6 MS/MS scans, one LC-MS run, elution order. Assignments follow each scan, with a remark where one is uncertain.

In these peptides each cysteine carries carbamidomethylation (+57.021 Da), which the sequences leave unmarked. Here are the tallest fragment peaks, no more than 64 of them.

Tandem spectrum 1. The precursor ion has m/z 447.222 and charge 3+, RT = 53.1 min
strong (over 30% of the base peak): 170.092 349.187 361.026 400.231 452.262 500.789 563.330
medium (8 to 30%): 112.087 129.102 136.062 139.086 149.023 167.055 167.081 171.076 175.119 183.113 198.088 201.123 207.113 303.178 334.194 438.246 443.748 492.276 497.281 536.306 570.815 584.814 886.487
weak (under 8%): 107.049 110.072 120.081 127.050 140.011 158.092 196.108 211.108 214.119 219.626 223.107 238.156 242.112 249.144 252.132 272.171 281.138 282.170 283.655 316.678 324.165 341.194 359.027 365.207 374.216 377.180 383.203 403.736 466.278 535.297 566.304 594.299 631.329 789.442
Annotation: imm(R-NH3) at 112.087, y(1)-NH3+ at 158.092, b(2)-H3PO4+ at 171.076, y(1)+ at 175.119, b(3)-H3PO4+ at 242.112, y(2)+ at 272.171, y(5)++ at 282.170, y(9)+++ at 334.194, int. PSR at 341.194, y(7)++ at 403.736, int. PPSR at 438.246, y(8)-NH3++ at 443.748, y(8)++ at 452.262, y(4)+ at 466.278, y(9)-NH3++ at 492.276, y(9)++ at 500.789, int. PPSRP at 535.297, y(10)++ at 536.306, y(5)+ at 563.330, y(11)-H3PO4++ at 570.815, y(7)-NH3+ at 789.442, y(8)-NH3+ at 886.487
Peptide matches: {"TS[Phospho]APPSRPPPPR": 0.95}
Calculated mass: 1338.6445 Da | Matched intensity: 48% | Bond coverage: 8 of 11

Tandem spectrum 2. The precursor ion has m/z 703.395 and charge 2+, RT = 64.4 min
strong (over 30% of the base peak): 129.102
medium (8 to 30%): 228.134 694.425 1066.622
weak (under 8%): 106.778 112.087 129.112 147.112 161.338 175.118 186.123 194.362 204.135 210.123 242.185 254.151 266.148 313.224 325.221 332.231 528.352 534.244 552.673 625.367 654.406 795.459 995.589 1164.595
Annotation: y(1)-H2O+ at 129.102, y(1)+ at 147.112, y(2)-H2O+ at 186.123, y(2)+ at 204.135, b(2)+ at 242.185, b(3)+ at 313.224, y(3)+ at 332.231, y(5)+ at 528.352, prec-H3PO4++ at 654.406, b(7)-NH3+ at 694.425, y(8)-H3PO4+ at 795.459, y(10)-H3PO4+ at 995.589, y(11)-H3PO4+ at 1066.622, y(11)+ at 1164.595
Peptide matches: {"LKATVTPS[Phospho]PVKGK": 0.95}
Calculated mass: 1404.7742 Da | Matched intensity: 80% | Bond coverage: 6 of 12

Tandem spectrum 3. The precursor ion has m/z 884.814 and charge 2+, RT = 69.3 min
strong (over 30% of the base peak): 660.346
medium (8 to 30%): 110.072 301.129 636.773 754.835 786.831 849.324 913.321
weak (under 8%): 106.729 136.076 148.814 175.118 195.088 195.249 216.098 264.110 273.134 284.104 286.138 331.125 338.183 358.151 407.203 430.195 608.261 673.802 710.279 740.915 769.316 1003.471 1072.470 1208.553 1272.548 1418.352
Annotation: imm(H) at 110.072, imm(Y) at 136.076, y(1)+ at 175.118, int. HG at 195.088, a(2)+ at 273.134, b(2)+ at 301.129, y(2)+ at 338.183, b(3)+ at 358.151, y(3)-H3PO4+ at 407.203, y(6)-H3PO4+ at 660.346, b(8)-H3PO4+ at 913.321
Peptide matches: {"YHGHSM[Oxidation]S[Phospho]DPGVS[Phospho]YR": 0.45, "YHGHS[Phospho]M[Oxidation]SDPGVS[Phospho]YR": 0.45}
The doubt is over which residue is modified.

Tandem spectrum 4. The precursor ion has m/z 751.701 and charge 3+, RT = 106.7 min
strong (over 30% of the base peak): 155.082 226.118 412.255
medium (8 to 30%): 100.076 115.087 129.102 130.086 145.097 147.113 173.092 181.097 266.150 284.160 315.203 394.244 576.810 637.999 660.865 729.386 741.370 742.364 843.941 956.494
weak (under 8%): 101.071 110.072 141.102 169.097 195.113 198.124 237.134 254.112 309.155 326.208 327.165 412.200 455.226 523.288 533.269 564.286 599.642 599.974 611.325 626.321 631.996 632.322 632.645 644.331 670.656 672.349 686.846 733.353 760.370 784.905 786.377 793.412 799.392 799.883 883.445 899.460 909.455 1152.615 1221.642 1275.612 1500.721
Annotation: imm(Q) at 101.071, imm(H) at 110.072, y(1)-H2O+ at 129.102, y(1)-NH3+ at 130.086, int. AP-CO at 141.102, a(2)+ at 145.097, y(1)+ at 147.113, b(2)-H2O+ at 155.082, int. AP at 169.097, b(2)+ at 173.092, int. PP at 195.113, b(3)-H2O+ at 226.118, int. HV at 237.134, int. PPA at 266.150, int. PQT-H2O at 309.155, y(3)+ at 315.203, int. PQT at 327.165, y(4)-H2O+ at 394.244, y(4)+ at 412.255, int. PQTQ at 455.226, y(5)-H2O+ at 523.288, y(10)++ at 576.810, y(11)-H3PO4++ at 611.325, y(12)-H3PO4++ at 660.865, y(17)+++ at 670.656, y(13)-H3PO4++ at 729.386, int. PMRQVE at 741.370, y(14)-H3PO4++ at 793.412, y(15)-H3PO4++ at 843.941, y(17)-H3PO4++ at 956.494, y(10)+ at 1152.615, y(11)-H3PO4+ at 1221.642
Peptide matches: {"ATAPQTQHVS[Phospho]PMRQVEPPAK": 0.99}
Calculated mass: 2252.0773 Da | Matched intensity: 70% | Bond coverage: 6 of 19

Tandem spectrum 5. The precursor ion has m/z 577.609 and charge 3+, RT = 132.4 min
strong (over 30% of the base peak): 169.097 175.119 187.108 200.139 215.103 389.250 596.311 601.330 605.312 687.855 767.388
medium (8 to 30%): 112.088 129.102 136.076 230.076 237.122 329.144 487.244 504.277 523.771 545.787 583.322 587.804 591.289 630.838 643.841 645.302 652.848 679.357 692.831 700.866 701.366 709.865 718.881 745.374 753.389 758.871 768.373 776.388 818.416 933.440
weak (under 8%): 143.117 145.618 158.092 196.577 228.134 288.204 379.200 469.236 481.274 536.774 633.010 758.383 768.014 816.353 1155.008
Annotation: imm(R-NH3) at 112.088, imm(Y) at 136.076, y(1)-NH3+ at 158.092, y(1)+ at 175.119, a(2)+ at 187.108, int. NL-CO at 200.139, b(2)+ at 215.103, int. NL at 228.134, int. DN at 230.076, y(2)+ at 288.204, b(3)+ at 329.144, y(3)+ at 389.250, y(4)-NH3+ at 487.244, y(4)+ at 504.277, y(9)-H3PO4++ at 545.787, y(5)-H2O+ at 583.322, y(10)-H3PO4++ at 596.311, y(5)+ at 601.330, y(10)++ at 645.302, y(11)-H3PO4++ at 652.848, y(11)-H2O++ at 692.831, y(12)-H3PO4++ at 709.865, y(13)-H3PO4++ at 767.388
Peptide matches: {"VDNLTYRTS[Phospho]PDTLR": 0.90, "VDNLTYRT[Phospho]SPDTLR": 0.10}
The doubt is over which residue is modified.
Calculated mass: 1729.8036 Da | Matched intensity: 62% | Bond coverage: 8 of 13

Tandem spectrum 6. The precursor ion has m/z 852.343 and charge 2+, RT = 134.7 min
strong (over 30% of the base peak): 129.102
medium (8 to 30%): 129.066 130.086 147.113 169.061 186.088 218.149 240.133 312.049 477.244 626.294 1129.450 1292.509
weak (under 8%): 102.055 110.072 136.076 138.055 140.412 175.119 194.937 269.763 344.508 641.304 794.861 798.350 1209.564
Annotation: y(1)-H2O+ at 129.102, y(1)-NH3+ at 130.086, imm(Y) at 136.076, y(1)+ at 147.113, b(2)-NH3+ at 169.061, b(2)+ at 186.088, y(2)+ at 218.149, b(4)+ at 477.244, y(5)+ at 626.294, y(7)+ at 798.350, y(10)-H3PO4+ at 1129.450, y(11)-H3PO4+ at 1292.509
Peptide matches: {"GQKYFDS[Phospho]GDYNMAK": 0.99}
Calculated mass: 1702.6698 Da | Matched intensity: 70% | Bond coverage: 6 of 13

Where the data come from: The sample material stems from Homo sapiens. Recorded for this sample: health: multiple myeloma; strain: MM.1S; extract: phosphopeptide enrichment (Fe3+-IMAC). The peptides result from digestion with trypsin. Spectra from Q Exactive Plus, fragmentation method HCD.